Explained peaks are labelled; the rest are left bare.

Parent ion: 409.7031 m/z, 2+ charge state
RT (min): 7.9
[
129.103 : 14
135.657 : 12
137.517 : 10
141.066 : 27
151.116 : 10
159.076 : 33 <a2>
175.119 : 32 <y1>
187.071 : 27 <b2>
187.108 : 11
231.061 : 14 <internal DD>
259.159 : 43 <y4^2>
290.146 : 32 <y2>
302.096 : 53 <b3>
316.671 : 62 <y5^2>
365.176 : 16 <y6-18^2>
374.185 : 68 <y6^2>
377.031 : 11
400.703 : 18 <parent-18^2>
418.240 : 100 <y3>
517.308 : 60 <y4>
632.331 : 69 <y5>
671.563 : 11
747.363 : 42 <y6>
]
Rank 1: ADDVKDR (secure)
Calculated monoisotopic mass: 817.3930 Da; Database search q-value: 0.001; Protein: CsbD family protein (CPZ25_002860, A0A4P9C4G3); Protein positions: 56-62; Species: Eubacterium maltosivorans; Peptide ends: one end was not made by the enzyme

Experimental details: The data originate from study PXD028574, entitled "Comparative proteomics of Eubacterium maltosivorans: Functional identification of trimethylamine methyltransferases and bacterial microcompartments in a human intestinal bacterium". Source species: Eubacterium maltosivorans. The sample: material: cells; medium: basal medium with 2.5 g/L peptone and 2.5 g/L yeast extract; treatment: carnitine; dose: 20 mM; time: late exponential phase. The peptides come from proteins digested with trypsin. Note that the data were acquired on Orbitrap Exploris 480 with HCD fragmentation.